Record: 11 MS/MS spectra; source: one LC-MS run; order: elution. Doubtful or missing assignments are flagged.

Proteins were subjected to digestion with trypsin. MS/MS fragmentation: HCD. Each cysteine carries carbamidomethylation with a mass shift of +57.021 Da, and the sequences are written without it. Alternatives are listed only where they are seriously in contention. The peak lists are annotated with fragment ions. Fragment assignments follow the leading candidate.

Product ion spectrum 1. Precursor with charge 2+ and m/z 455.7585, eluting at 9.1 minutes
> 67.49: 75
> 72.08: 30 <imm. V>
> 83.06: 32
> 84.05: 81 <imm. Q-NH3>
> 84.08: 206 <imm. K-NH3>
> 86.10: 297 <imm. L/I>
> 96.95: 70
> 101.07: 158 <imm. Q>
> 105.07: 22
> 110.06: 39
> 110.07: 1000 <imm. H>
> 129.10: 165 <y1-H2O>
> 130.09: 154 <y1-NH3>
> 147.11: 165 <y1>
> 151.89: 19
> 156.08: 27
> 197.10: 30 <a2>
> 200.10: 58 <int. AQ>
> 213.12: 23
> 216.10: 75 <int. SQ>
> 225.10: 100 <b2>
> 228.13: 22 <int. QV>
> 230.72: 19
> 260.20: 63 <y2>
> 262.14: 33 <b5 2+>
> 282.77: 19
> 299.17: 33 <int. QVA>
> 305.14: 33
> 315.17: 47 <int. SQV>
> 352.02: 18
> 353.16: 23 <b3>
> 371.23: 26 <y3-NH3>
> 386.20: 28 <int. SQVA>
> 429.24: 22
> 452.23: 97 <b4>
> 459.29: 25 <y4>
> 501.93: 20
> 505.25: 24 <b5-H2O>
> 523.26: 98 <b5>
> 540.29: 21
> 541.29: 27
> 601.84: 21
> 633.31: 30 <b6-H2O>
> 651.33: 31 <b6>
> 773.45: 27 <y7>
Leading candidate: HSQVAQIK - 0.99
Explained intensity: 86% | Observed mass: 909.502 Da

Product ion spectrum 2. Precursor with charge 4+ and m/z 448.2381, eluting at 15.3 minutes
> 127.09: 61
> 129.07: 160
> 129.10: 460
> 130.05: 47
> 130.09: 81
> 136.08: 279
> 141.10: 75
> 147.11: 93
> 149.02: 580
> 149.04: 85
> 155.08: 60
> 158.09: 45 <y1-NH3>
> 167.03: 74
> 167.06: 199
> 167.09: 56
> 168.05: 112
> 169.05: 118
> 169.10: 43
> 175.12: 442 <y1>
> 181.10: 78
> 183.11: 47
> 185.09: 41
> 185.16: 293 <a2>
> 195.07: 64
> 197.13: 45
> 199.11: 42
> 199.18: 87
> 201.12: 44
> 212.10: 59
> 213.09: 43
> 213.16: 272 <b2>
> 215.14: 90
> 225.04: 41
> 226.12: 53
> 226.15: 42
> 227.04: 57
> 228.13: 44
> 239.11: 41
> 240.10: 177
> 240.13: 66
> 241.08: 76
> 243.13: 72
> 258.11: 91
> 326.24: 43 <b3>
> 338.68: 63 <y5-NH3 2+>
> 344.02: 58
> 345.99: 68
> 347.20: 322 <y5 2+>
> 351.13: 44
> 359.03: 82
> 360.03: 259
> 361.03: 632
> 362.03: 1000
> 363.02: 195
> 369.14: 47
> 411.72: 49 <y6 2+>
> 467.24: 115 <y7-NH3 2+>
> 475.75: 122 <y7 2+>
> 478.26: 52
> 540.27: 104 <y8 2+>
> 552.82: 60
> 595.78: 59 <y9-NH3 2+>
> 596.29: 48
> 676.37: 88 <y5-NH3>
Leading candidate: VLLEQQEQEPQHRR - 0.99
Explained intensity: 24% | Observed mass: 1788.923 Da

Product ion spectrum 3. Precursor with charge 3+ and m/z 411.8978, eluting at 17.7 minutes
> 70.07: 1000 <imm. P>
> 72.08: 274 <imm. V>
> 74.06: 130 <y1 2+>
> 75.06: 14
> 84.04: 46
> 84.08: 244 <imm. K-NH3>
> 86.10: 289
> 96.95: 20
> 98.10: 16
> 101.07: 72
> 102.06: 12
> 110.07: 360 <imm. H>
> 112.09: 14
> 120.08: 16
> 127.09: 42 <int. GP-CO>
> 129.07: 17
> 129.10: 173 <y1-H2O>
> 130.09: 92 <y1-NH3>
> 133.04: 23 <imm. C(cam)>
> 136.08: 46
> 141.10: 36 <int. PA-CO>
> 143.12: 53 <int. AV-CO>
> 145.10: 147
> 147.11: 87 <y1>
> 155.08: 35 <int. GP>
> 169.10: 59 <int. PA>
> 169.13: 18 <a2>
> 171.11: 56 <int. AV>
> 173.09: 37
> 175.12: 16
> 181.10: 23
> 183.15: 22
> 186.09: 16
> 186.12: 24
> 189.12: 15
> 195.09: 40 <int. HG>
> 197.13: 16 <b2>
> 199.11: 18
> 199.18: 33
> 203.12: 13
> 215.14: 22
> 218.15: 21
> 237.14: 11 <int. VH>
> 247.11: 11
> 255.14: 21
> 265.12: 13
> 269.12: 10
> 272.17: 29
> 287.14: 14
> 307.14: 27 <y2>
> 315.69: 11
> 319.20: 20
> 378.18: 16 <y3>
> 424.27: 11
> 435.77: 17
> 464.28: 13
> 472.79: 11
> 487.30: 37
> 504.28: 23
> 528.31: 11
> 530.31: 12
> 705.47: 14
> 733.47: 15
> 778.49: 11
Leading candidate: VPAVHGPVVACK - 0.90
Explained intensity: 69% | Observed mass: 1232.672 Da

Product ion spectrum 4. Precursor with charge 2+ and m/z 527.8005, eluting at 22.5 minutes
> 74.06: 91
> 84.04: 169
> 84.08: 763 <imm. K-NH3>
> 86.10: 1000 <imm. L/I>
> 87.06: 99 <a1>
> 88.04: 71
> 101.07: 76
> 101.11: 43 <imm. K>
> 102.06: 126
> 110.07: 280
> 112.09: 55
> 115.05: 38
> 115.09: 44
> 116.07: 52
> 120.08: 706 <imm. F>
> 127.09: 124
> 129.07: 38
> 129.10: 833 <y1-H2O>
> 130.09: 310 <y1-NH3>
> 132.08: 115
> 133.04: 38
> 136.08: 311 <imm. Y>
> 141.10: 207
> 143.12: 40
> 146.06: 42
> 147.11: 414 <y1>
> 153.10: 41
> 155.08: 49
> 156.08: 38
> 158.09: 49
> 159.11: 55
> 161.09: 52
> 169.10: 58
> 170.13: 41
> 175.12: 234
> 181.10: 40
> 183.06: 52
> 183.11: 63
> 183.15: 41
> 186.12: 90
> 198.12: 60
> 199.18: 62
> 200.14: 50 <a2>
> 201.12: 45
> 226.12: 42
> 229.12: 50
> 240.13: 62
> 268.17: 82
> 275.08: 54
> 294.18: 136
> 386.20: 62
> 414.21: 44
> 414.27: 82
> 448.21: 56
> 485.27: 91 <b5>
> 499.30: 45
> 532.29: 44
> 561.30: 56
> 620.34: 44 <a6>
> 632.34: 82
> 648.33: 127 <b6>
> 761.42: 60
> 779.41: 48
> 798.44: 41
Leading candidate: NLSIGYFLK - 0.50
Observed mass: 1053.586 Da

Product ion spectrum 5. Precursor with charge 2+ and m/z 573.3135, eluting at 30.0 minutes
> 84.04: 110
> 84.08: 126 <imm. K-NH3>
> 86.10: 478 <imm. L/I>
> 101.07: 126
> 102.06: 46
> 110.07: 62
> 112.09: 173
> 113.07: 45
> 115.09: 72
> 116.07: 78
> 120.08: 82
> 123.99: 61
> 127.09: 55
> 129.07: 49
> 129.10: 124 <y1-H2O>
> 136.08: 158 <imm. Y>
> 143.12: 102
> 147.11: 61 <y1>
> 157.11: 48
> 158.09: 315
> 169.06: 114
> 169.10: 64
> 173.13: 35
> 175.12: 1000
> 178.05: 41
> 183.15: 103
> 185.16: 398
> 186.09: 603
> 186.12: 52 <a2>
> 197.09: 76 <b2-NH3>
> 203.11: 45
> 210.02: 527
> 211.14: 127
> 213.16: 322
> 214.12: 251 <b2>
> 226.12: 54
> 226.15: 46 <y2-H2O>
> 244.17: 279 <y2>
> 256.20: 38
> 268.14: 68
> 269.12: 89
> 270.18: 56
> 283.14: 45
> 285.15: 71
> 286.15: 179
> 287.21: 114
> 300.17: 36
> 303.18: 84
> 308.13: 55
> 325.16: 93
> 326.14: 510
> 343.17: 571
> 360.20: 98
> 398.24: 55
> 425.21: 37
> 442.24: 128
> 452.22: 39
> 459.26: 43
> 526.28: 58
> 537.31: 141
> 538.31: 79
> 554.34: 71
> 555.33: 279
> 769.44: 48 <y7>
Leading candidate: VNYPIISDPK - 0.90
Explained intensity: 18% | Observed mass: 1144.612 Da

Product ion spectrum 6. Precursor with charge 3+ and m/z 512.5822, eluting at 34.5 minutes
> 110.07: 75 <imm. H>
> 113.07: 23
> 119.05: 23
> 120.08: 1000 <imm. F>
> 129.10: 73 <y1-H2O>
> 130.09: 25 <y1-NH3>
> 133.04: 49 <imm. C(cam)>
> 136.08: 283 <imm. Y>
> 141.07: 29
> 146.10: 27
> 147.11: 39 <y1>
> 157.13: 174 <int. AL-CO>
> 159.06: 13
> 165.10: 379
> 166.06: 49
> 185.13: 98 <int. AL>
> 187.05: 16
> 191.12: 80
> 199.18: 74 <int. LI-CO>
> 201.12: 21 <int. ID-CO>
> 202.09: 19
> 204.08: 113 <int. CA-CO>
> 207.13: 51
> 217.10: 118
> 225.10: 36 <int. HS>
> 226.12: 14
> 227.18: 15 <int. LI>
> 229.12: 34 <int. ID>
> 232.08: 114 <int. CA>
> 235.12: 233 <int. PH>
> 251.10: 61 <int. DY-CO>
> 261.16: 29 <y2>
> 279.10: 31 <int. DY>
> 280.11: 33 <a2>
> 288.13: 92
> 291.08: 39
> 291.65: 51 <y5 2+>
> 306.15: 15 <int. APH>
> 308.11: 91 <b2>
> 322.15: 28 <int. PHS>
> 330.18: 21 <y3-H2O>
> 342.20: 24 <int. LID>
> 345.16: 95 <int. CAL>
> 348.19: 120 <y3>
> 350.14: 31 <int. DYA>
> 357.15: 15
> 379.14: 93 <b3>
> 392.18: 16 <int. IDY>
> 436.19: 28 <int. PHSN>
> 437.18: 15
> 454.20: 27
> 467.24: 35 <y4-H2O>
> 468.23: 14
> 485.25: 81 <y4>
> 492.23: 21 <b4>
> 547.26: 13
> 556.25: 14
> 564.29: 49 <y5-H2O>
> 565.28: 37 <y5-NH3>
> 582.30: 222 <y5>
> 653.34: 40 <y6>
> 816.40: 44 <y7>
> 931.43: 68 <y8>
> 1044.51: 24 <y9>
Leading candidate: FCALIDYAPHSNK - 0.99
Explained intensity: 78% | Observed mass: 1534.725 Da

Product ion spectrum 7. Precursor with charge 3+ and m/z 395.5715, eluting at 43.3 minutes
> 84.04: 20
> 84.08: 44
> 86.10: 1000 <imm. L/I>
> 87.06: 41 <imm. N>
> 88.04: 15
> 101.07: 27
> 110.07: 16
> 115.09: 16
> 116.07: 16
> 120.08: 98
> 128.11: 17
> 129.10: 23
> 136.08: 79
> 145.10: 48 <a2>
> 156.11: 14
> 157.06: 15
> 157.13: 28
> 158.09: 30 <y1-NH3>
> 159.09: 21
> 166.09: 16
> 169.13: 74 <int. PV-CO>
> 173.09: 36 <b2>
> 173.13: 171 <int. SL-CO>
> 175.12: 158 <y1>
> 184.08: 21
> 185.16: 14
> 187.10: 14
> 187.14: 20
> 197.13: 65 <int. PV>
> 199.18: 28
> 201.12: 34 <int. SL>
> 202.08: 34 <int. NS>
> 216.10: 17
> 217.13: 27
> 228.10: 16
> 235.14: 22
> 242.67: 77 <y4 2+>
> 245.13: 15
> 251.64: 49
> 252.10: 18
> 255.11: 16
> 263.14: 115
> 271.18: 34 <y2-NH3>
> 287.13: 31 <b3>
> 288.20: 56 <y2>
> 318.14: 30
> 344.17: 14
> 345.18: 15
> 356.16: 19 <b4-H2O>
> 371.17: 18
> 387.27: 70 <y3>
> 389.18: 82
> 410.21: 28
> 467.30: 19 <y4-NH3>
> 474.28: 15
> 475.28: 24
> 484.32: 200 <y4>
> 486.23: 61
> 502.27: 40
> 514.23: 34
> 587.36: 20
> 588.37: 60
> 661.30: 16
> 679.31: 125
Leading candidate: TANSLTLPVLR - 0.99
Explained intensity: 60% | Observed mass: 1183.693 Da

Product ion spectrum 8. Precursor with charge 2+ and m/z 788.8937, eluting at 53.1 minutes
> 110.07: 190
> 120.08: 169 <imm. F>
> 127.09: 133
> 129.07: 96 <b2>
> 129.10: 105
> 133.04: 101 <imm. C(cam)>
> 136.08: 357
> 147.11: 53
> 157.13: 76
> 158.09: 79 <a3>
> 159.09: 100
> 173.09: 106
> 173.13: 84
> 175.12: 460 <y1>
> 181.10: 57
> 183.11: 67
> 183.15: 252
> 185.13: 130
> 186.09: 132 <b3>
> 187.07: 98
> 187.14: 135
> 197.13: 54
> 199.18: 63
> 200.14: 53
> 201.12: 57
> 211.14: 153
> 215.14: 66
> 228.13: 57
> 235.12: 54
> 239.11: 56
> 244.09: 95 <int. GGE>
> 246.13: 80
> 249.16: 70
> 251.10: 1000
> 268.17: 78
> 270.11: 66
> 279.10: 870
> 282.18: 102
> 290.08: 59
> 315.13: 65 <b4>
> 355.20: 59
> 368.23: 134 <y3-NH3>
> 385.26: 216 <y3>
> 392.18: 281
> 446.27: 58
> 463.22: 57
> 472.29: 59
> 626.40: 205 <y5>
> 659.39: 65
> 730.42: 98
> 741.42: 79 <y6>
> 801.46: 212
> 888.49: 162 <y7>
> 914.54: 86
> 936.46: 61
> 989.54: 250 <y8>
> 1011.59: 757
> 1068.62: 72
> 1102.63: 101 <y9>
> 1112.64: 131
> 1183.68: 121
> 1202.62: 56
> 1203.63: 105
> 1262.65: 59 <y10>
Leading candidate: AGGECLTFDQLPLR - 0.99
Explained intensity: 25% | Observed mass: 1575.773 Da
Apparently also in the isolation window: DYLATPIAANVSLAR, charge 2, m/z 787.93; its peaks: 279.10 -> b2 | 392.18 -> b3 | 446.27 -> y4 | 463.22 -> b4 | 659.39 -> y6 | 730.42 -> y7 | 801.46 -> y8 | 914.54 -> y9 | 1011.59 -> y10 | 1112.64 -> y11 | 1183.68 -> y12

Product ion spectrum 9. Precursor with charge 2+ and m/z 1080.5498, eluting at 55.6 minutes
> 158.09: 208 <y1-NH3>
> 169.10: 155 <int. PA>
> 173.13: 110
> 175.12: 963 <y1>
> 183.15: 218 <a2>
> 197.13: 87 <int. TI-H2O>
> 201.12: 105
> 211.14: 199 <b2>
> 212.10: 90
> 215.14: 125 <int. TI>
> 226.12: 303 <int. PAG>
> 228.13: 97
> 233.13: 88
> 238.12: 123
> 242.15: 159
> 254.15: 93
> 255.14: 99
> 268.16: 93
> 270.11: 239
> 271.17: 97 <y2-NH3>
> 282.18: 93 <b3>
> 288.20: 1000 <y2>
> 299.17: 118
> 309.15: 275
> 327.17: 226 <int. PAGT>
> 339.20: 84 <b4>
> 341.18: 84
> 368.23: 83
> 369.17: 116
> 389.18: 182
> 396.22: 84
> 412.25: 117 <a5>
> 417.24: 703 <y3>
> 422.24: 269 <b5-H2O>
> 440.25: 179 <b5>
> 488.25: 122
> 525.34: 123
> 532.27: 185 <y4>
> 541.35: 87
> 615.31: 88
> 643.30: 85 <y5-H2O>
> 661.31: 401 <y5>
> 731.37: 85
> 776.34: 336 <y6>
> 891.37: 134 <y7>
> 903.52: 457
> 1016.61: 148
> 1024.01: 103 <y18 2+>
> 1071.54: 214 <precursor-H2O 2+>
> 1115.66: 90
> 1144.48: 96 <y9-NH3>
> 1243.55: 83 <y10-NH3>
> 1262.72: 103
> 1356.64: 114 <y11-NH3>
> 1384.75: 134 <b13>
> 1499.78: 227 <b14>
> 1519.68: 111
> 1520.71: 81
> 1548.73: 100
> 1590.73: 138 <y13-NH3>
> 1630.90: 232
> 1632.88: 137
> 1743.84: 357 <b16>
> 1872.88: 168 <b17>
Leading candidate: LPAGTIAYLVNRDDEDELR - 0.99
Explained intensity: 65% | Observed mass: 2159.085 Da

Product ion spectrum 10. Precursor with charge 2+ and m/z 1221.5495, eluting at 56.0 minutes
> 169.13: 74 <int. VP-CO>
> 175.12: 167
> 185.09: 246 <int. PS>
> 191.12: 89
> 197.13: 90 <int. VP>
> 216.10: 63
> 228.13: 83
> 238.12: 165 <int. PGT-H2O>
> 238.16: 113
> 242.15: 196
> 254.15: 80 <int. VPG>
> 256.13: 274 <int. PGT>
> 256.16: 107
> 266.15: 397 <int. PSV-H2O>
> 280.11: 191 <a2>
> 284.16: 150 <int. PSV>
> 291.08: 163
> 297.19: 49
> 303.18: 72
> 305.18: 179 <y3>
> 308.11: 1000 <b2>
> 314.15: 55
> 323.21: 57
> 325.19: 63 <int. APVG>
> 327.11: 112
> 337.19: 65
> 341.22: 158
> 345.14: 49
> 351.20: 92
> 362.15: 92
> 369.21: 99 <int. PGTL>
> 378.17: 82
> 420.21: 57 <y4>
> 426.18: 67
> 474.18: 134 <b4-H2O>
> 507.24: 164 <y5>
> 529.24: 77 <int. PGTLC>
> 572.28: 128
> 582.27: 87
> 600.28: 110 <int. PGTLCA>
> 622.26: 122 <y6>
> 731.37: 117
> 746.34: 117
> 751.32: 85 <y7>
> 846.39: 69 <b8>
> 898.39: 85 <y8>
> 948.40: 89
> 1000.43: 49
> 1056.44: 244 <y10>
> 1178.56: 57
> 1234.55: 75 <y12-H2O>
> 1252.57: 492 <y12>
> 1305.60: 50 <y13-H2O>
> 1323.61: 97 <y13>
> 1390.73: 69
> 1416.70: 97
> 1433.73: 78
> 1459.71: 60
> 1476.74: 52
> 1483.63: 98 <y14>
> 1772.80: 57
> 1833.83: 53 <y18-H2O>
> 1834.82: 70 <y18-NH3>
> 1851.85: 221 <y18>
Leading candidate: FCPSVPGTLCAPVGTFEDSDGTK - 0.99
Explained intensity: 64% | Observed mass: 2441.084 Da

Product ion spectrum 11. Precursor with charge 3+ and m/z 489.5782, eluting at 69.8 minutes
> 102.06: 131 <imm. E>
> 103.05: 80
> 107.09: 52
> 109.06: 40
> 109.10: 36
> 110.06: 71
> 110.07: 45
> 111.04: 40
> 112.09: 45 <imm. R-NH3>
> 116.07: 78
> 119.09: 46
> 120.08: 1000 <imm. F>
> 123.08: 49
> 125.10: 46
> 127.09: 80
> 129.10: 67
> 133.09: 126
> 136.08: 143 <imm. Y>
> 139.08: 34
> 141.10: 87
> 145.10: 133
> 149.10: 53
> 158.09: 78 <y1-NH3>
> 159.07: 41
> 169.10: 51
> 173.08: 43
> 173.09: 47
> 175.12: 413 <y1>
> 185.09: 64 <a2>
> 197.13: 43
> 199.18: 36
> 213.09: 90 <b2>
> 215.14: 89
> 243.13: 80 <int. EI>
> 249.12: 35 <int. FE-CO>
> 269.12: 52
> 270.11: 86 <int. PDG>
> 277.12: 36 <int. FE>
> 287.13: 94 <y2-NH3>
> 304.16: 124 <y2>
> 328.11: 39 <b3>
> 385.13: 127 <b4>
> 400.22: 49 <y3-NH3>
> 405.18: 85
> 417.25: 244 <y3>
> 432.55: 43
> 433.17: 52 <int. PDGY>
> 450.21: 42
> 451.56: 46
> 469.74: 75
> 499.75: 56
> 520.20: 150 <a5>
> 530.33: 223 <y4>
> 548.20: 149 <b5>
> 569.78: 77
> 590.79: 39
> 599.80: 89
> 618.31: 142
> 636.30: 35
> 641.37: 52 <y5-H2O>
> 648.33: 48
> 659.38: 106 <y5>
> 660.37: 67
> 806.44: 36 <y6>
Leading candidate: DPDGYIFEILER - 0.99
Explained intensity: 60% | Observed mass: 1465.713 Da